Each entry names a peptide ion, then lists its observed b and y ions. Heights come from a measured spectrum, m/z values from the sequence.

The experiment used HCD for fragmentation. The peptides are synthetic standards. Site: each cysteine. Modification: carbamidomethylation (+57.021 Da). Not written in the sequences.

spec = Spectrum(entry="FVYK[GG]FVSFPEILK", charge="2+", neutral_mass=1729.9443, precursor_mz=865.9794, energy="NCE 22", mz=np.array([742.911,1079.614,833.477,652.345,898.482,599.376,932.545,746.445,799.414,661.379,1132.583,985.514,260.197,1321.751,1471.762,1484.815,147.113,410.207,1584.846,247.144,792.445,792.927,736.385,1358.678,373.281,502.324]), ab=np.array([1.00,0.54,0.48,0.38,0.38,0.32,0.30,0.23,0.21,0.19,0.19,0.16,0.09,0.09,0.08,0.07,0.06,0.06,0.06,0.05,0.04,0.04,0.03,0.03,0.02,0.02]), ion=["y11^2","y9","y7","b4","b6","y5","y8","y6","b5","y10^2","b8","b7","y2","y10","b11","y11","y1","b3","b12","b2","y12^2","b12^2","b11^2","b10","y3","y4"])

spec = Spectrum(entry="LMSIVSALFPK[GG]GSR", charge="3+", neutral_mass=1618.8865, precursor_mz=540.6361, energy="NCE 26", mz=np.array([658.363,329.685,688.388,805.432,245.132,588.330,403.219,918.516,1076.585,538.796,753.909,332.164,989.553,319.172,702.385,644.872,815.470,1175.653,459.761,561.310,495.280,679.879,175.119,445.248,544.316]), ab=np.array([1.00,0.50,0.46,0.41,0.25,0.24,0.23,0.18,0.18,0.10,0.10,0.08,0.08,0.07,0.07,0.06,0.06,0.05,0.04,0.04,0.03,0.02,0.01,0.01,0.01]), ion=["y5","y5^2","y12^2","y6","b2","y10^2","y6^2","y7","y9","y9^2","y13^2","b3","y8","y3","b7","y11^2","b8","y10","y7^2","y4","y8^2","b12^2","y1","b4","b5"])

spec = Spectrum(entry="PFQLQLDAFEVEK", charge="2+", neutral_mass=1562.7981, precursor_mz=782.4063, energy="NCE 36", mz=np.array([373.187,245.128,375.224,722.372,950.483,651.335,837.399,486.271,1078.542,504.266,147.113,1191.626,276.155,614.330,1060.546,842.441,913.478,727.414,1319.684,596.316,1189.589]), ab=np.array([1.00,0.68,0.30,0.30,0.29,0.28,0.26,0.21,0.21,0.20,0.18,0.18,0.11,0.11,0.09,0.07,0.05,0.04,0.03,0.02,0.02]), ion=["b3","b2","y3","y6","y8","y5","y7","b4","y9","y4","y1","y10","y2","b5","b9","b7","b8","b6","y11","y10^2","b10"])

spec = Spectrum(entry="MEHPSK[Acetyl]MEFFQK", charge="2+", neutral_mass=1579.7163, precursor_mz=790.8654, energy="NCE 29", mz=np.array([1183.582,398.149,660.824,592.294,1306.559,1086.529,1012.423,147.113,275.171,422.240,569.308,752.340,999.497]), ab=np.array([1.00,0.67,0.46,0.22,0.19,0.16,0.15,0.08,0.07,0.07,0.07,0.07,0.04]), ion=["y9","b3","y10^2","y9^2","b10","y8","b8","y1","y2","y3","y4","b6","y7"])

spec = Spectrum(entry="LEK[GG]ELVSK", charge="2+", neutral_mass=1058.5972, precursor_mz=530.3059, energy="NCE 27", mz=np.array([817.478,234.145,243.134,473.764,946.520,575.340,826.467,409.243,485.272,333.213,147.113,727.398,446.297,913.499,614.314,457.253]), ab=np.array([1.00,0.69,0.52,0.44,0.34,0.32,0.32,0.31,0.23,0.22,0.19,0.16,0.15,0.10,0.09,0.02]), ion=["y6","y2","b2","y7^2","y7","y5","b6","y6^2","b3","y3","y1","b5","y4","b7","b4","b7^2"])

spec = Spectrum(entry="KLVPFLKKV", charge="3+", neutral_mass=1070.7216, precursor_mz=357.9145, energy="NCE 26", mz=np.array([366.244,731.481,246.181,374.276,487.360,341.255,415.779,242.186,438.307,634.429,585.376,472.321,244.184,118.086,477.829,317.718,826.555]), ab=np.array([1.00,0.30,0.25,0.25,0.22,0.19,0.17,0.13,0.13,0.09,0.08,0.06,0.05,0.04,0.02,0.01,0.01]), ion=["y6^2","y6","y2","y3","y4","b3","y7^2","b2","b4","y5","b5","y8^2","y4^2","y1","b8^2","y5^2","b7"])

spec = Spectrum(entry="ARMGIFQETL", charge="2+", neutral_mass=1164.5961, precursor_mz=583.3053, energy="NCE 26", mz=np.array([933.461,233.150,804.419,676.360,529.292,517.758,132.102,467.234,1034.509,402.713,228.146,362.192,338.684,490.251]), ab=np.array([1.00,0.62,0.60,0.57,0.48,0.39,0.31,0.28,0.28,0.18,0.09,0.08,0.06,0.04]), ion=["b8","y2","b7","b6","b5","b9^2","y1","b8^2","b9","b7^2","b2","y3","b6^2","y4"])

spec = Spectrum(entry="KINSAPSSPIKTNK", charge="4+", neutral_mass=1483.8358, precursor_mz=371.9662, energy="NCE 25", mz=np.array([486.280,443.261,324.522,700.435,874.499,787.467,350.721,394.237,437.753,362.203,490.298,356.229,147.113,514.298,261.156,603.382,242.186]), ab=np.array([1.00,0.48,0.20,0.16,0.13,0.12,0.07,0.06,0.06,0.05,0.05,0.04,0.03,0.03,0.02,0.02,0.01]), ion=["y9^2","b4","y9^3","y6","y8","y7","y6^2","y7^2","y8^2","y3","y4","b3","y1","b5","y2","y5","b2"])

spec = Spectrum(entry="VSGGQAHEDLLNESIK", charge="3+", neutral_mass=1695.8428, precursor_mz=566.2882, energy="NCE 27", mz=np.array([799.394,755.878,187.108,727.368,590.314,599.309,1060.552,1197.611,347.229,634.828,931.509,147.113,703.398,816.483]), ab=np.array([1.00,0.61,0.09,0.04,0.03,0.03,0.03,0.03,0.02,0.02,0.02,0.01,0.01,0.01]), ion=["y15^2","y14^2","b2","y13^2","y5","y10^2","y9","y10","y3","y11^2","y8","y1","y6","y7"])

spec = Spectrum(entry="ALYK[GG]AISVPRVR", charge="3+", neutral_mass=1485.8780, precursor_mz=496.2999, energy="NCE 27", mz=np.array([651.886,570.354,449.285,185.128,413.767,708.428,357.224,313.708,590.330,348.192,527.341,661.367,713.442]), ab=np.array([1.00,0.34,0.26,0.09,0.07,0.05,0.04,0.02,0.02,0.01,0.01,0.01,0.01]), ion=["y10^2","y9^2","y8^2","b2","y7^2","y11^2","y6^2","y5^2","b4","b3","y4","b5","y6"])